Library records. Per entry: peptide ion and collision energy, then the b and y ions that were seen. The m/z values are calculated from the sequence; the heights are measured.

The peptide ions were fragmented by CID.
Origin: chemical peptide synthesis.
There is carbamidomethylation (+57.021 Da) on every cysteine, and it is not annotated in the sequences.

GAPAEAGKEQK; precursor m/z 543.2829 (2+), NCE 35
226.119 = 1 "b3"
275.171 = 2 "y2"
297.156 = 1 "b4"
395.209 = 1 "y7(2+)"
404.214 = 2 "y3"
406.201 = 1 "b9(2+)"
426.198 = 3 "b5"
430.727 = 1 "y8(2+)"
470.230 = 4 "b10(2+)"
479.254 = 100 "y9(2+)"
497.235 = 2 "b6"
514.772 = 6 "y10(2+)"
532.309 = 3 "y4"
554.257 = 1 "b7"
589.330 = 5 "y5"
660.367 = 10 "y6"
789.410 = 3 "y7"
811.394 = 6 "b9"
860.447 = 2 "y8"
939.453 = 3 "b10"
957.500 = 3 "y9"

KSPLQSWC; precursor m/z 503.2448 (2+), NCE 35
179.048 = 56 "y1"
216.134 = 15 "b2"
313.187 = 1 "b3"
365.128 = 24 "y2"
414.224 = 5 "b7(2+)"
426.271 = 32 "b4"
452.160 = 84 "y3"
554.330 = 96 "b5"
580.218 = 29 "y4"
641.362 = 22 "b6"
693.302 = 3 "y5"
790.355 = 39 "y6"
827.441 = 100 "b7"
877.387 = 1 "y7"

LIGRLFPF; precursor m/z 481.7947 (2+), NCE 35
166.086 = 1 "y1"
220.653 = 1 "b4(2+)"
227.175 = 6 "b2"
263.139 = 72 "y2"
277.195 = 1 "b5(2+)"
284.197 = 1 "b3"
340.200 = 1 "y5(2+)"
399.255 = 15 "b7(2+)"
410.207 = 7 "y3"
425.253 = 17 "y7(2+)"
440.298 = 2 "b4"
523.292 = 1 "y4"
553.382 = 7 "b5"
679.393 = 1 "y5"
700.450 = 100 "b6"
736.414 = 36 "y6"
797.503 = 1 "b7"
849.498 = 2 "y7"

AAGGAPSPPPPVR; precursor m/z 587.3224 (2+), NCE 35
175.119 = 1 "y1"
200.103 = 1 "b3"
257.124 = 6 "b4"
274.187 = 1 "y2"
328.162 = 28 "b5"
331.703 = 11 "y6(2+)"
371.240 = 2 "y3"
375.219 = 1 "y7(2+)"
423.745 = 33 "y8(2+)"
425.214 = 2 "b6"
459.264 = 3 "y9(2+)"
468.293 = 3 "y4"
487.775 = 1 "y10(2+)"
512.246 = 13 "b7"
516.285 = 6 "y11(2+)"
551.804 = 1 "y12(2+)"
565.346 = 4 "y5"
609.299 = 1 "b8"
662.398 = 25 "y6"
706.352 = 2 "b9"
749.430 = 3 "y7"
803.405 = 1 "b10"
846.483 = 100 "y8"
917.520 = 1 "y9"
974.542 = 1 "y10"
999.526 = 1 "b12"
1031.563 = 1 "y11"

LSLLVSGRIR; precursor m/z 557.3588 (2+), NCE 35
175.119 = 20 "y1"
201.123 = 11 "b2"
288.203 = 11 "y2"
294.682 = 5 "y5(2+)"
314.207 = 39 "b3"
344.217 = 10 "y6(2+)"
400.759 = 25 "y7(2+)"
427.292 = 19 "b4"
444.304 = 3 "y3"
457.301 = 47 "y8(2+)"
470.303 = 2 "b9(2+)"
500.817 = 33 "y9(2+)"
501.326 = 36 "y4"
526.360 = 13 "b5"
588.358 = 69 "y5"
613.392 = 2 "b6"
670.413 = 100 "b7"
687.426 = 63 "y6"
800.510 = 19 "y7"
826.515 = 34 "b8"
913.594 = 5 "y8"
939.599 = 47 "b9"
1000.626 = 2 "y9"

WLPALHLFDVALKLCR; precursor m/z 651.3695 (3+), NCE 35
300.171 = 6 "b2"
335.150 = 1 "y2"
345.210 = 1 "y5(2+)"
359.705 = 1 "b6(2+)"
397.223 = 1 "b3"
416.247 = 1 "b7(2+)"
430.263 = 11 "y7(2+)"
448.234 = 1 "y3"
468.261 = 1 "b4"
547.295 = 1 "b9(2+)"
561.310 = 3 "y9(2+)"
576.329 = 3 "y4"
581.345 = 3 "b5"
596.829 = 1 "b10(2+)"
632.348 = 1 "b11(2+)"
686.382 = 7 "y11(2+)"
689.413 = 1 "y5"
718.404 = 1 "b6"
742.924 = 1 "y12(2+)"
752.937 = 1 "b13(2+)"
760.450 = 2 "y6"
778.443 = 2 "y13(2+)"
809.479 = 1 "b14(2+)"
826.969 = 100 "y14(2+)"
831.488 = 1 "b7"
859.518 = 1 "y7"
883.511 = 1 "y15(2+)"
889.495 = 2 "b15(2+)"
974.545 = 1 "y8"
978.556 = 1 "b8"
1093.583 = 2 "b9"
1121.614 = 1 "y9"
1192.651 = 1 "b10"
1234.698 = 1 "y10"
1263.688 = 1 "b11"
1371.757 = 1 "y11"
1376.772 = 1 "b12"

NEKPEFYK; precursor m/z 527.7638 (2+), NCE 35
147.113 = 1 "y1"
235.124 = 1 "b4(2+)"
244.093 = 9 "b2"
310.176 = 11 "y2"
342.174 = 1 "y5(2+)"
372.188 = 2 "b3"
373.179 = 1 "b6(2+)"
406.221 = 13 "y6(2+)"
454.711 = 1 "b7(2+)"
457.245 = 14 "y3"
469.241 = 1 "b4"
470.742 = 8 "y7(2+)"
586.287 = 2 "y4"
598.283 = 7 "b5"
683.340 = 100 "y5"
745.352 = 7 "b6"
811.435 = 35 "y6"
908.415 = 11 "b7"
940.477 = 2 "y7"

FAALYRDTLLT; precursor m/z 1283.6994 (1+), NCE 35
403.234 = 1 "b4"
447.281 = 1 "y4"
562.308 = 1 "y5"
566.297 = 2 "b5"
718.409 = 2 "y6"
722.398 = 13 "b6"
837.425 = 38 "b7"
881.473 = 4 "y7"
938.473 = 6 "b8"
994.557 = 4 "y8"
1051.557 = 17 "b9"
1065.594 = 6 "y9"
1136.631 = 63 "y10"
1164.641 = 100 "b10"

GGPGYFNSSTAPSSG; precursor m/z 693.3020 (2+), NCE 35
212.103 = 1 "b3"
250.103 = 1 "y3"
269.124 = 1 "b4"
347.156 = 59 "y4"
418.193 = 19 "y5"
432.188 = 14 "b5"
519.241 = 10 "y6"
579.256 = 11 "b6"
606.273 = 12 "y7"
780.331 = 6 "b8"
807.348 = 11 "y9"
867.363 = 6 "b9"
954.416 = 20 "y10"
968.411 = 20 "b10"
1039.448 = 100 "b11"
1117.480 = 1 "y11"
1136.501 = 1 "b12"
1174.501 = 1 "y12"
1223.533 = 6 "b13"